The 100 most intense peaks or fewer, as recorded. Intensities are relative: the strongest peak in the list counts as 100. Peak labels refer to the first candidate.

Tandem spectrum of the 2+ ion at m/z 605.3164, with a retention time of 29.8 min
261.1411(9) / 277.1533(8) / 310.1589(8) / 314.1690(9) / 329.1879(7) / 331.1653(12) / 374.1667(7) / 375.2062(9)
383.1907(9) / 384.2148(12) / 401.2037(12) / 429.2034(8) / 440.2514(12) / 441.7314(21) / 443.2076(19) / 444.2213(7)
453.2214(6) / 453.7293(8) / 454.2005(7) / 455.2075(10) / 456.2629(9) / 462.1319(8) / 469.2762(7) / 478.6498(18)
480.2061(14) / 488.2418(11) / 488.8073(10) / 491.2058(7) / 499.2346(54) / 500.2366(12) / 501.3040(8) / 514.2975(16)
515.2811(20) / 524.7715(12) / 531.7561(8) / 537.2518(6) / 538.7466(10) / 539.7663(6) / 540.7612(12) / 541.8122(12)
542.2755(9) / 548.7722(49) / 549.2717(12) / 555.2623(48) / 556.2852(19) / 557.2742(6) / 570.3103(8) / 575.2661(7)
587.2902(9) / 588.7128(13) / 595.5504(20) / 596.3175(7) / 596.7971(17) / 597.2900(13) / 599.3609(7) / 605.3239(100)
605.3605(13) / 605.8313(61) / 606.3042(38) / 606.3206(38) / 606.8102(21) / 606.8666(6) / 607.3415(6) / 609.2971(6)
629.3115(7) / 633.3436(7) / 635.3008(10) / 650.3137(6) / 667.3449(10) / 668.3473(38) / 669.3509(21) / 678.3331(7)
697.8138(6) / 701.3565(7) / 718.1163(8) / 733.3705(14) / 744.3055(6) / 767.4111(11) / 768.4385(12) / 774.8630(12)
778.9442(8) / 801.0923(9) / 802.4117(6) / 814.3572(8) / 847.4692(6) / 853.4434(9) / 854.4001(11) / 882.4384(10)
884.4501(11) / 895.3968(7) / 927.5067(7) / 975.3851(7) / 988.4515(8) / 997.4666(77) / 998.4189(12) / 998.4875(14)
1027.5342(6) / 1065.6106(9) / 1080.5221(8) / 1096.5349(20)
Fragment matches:
555.2623  y4
668.3473  y5
767.4111  y6
384.2148  y6++
882.4384  y7
441.7314  y7++
997.4666  y8
499.2346  y8++
1096.5349  y9
548.7722  y9++
443.2076  b4
542.2755  b5
537.2518  y4-H2O
375.2062  y6-H2O++
539.7663  y9-H2O++
596.3175  parent-H2O++
596.7971  parent-NH3++
549.2717  y9++ M+1
669.3509  y5 M+1
Proposed sequence: IVDDVLDQHR, probability 99%
Modified residues: none
Molecular formula: C51H84N16O18
Share of listed intensity explained: 31%
From protein: Polyribonucleotide nucleotidyltransferase (pnp, A0AA37KL73)
Position in protein: 385-394
Measured neutral mass: 1208.618 Da
Order not fixed by the main ion series: D7-R10

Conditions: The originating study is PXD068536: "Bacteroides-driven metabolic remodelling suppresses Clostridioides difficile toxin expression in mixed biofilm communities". Species: Phocaeicola dorei CL02T00C15. Recorded for this sample: strain: CL02T00C15; medium: SAB+ broth. Cleavage enzyme: trypsin. Spectra were acquired on timsTOF Pro.